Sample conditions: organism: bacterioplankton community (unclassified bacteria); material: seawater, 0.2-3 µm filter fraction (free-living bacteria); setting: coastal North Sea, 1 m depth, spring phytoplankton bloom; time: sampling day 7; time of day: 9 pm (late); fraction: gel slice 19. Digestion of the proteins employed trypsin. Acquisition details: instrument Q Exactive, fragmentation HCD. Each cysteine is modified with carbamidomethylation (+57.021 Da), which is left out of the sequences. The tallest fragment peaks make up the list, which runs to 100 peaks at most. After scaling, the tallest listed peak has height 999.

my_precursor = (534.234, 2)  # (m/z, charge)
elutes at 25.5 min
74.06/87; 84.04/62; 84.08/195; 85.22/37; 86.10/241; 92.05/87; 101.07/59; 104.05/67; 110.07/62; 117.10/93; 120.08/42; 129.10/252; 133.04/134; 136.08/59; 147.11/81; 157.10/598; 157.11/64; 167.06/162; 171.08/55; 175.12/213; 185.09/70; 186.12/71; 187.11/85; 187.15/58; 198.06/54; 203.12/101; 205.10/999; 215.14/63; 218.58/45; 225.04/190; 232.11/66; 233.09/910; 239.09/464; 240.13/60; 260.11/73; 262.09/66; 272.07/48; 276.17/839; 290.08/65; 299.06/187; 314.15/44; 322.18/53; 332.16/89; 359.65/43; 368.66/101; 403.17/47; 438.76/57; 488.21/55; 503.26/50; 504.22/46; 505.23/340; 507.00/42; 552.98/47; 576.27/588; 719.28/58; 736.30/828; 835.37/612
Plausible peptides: {"TMVCAGGDTR": 0.99}
Formula: C40H70N14O16S2
Theoretical neutral mass: 1066.4536 Da
Explained intensity: 60%
Bonds covered: 6 of 9
Neutral mass: 1066.453 Da
Stretches of unproven order: T1-M2, G6-D8
What each peak is:
a1+: 74.06
imm(M): 104.05
imm(C(cam)): 133.04
y1-H2O+: 157.11
y1+: 175.12
a2+: 205.10
internal VC-CO: 232.11
b2+: 233.09
internal VC: 260.11
y2+: 276.17
b3-H2O+: 314.15
b3+: 332.16
y7-H2O++: 359.65
y7++: 368.66
y5-NH3+: 488.21
y5+: 505.23
y6+: 576.27
y7-NH3+: 719.28
y7+: 736.30
y8+: 835.37